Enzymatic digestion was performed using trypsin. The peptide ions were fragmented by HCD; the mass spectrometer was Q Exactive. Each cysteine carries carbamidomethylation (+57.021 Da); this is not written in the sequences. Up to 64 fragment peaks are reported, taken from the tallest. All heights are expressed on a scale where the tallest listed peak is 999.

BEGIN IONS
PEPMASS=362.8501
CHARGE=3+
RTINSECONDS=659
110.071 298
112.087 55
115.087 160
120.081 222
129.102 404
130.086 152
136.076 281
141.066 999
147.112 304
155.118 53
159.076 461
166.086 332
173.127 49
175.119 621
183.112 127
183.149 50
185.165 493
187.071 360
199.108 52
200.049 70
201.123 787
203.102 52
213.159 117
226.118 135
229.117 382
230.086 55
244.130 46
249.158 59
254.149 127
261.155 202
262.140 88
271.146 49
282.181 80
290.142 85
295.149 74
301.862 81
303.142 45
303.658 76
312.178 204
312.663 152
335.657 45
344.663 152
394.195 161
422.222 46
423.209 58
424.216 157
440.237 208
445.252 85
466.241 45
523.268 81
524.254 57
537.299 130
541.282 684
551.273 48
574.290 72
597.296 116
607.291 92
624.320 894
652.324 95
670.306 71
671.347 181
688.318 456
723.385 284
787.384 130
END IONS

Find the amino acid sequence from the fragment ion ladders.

The precursor appears at m/z 362.8501 with charge 3+; its neutral mass is 1085.528 Da.

With water plus a proton (19.018) as the starting point, the y ladder from the C-terminus reads:
y1 175.119: +156.101 = R
y2 312.178: +137.059 = H
y3 440.237: +128.059 = Q
y4 541.282: +101.045 = T
y5 688.318: +147.036 = M(+15.99)
y6 787.384: +99.066 = V
The gap from the last y ion to the whole peptide (MH+) is 299.15, which corresponds to tentatively L/I + W, order unknown

What the steps support is [gap 299.15]VM[Oxidation]TQHR; they leave the rest open.

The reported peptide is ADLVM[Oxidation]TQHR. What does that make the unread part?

299.15: ADL, 299.148 by calculation
The peptide's calculated mass is 1085.529 Da.

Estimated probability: 99%
Fragment matches:
y(5)-CH4SO: 624.320
y(4): 541.282
y(1): 175.119
a(2): 159.076
y(5): 688.318
b(2): 187.071
imm(H): 110.071
y(6)-CH4SO: 723.385
y(3): 440.237
y(2): 312.178
y(6)^2: 394.195
y(5)-CH4SO^2: 312.663
y(5)^2: 344.663
y(6): 787.384
y(4)-H2O^2: 262.140
y(4)-H2O: 523.268
y(2)-NH3: 295.149
y(5)-H2O: 670.306
y(3)-NH3: 423.209
y(4)-NH3: 524.254
imm(R-NH3): 112.087
y(4)^2: 271.146
y(3)-H2O: 422.222
y(5)-H2O^2: 335.657